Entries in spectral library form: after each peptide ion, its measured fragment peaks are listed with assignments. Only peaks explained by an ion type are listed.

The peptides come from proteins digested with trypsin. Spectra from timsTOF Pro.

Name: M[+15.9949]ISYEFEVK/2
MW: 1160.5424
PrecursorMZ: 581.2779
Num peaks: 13
233.128 9 a2
330.145 12 b3-H2O
357.212 12 y3-H2O
375.222 22 y3
380.143 29 internal-SYE
522.290 46 y4
527.214 26 internal-SYEF
633.317 19 y5-H2O
640.269 8 b5
651.339 24 y5
723.331 15 b6-CH4SO
814.393 47 y6
901.430 100 y7
Probability: 99%

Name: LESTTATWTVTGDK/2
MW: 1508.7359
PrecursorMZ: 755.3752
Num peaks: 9
502.259 100 y5-NH3
519.273 15 y5
620.325 19 y6
806.397 27 y7
907.452 39 y8
978.485 36 y9
1079.534 37 y10
1180.583 10 y11
1267.607 37 y12
Probability: 99%

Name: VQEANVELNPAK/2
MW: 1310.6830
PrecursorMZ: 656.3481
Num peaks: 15
329.142 25 internal-QEA
357.173 29 b3
412.214 16 y4-NH3
429.245 33 y4
525.237 15 b5-NH3
542.328 50 y5
597.809 18 y11-H2O(2+)
598.302 36 y11-NH3(2+)
624.294 16 b6-NH3
671.371 61 y6
770.433 64 y7
884.488 50 y8
955.520 100 y9
1084.559 70 y10
1085.571 92 y10 13C
Probability: 99%

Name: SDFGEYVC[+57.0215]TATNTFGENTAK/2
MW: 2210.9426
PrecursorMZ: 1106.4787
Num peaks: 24
433.239 1 y4
518.186 1 b5-H2O
536.193 3 b5
619.301 5 y6
681.248 2 b6-H2O
699.258 8 b6
766.370 2 y7
770.334 1 a7
780.317 3 b7-H2O
798.328 10 b7
867.422 3 y8
958.353 2 b8
981.463 2 y9
1059.402 2 b9
1082.507 9 y10
1112.435 1 b10-H2O
1153.543 2 y11
1254.590 1 y12
1414.621 9 y13
1446.573 1 b13
1513.696 3 y14
1862.822 3 y17
2009.889 3 y18
2211.939 100 parent
Probability: 99%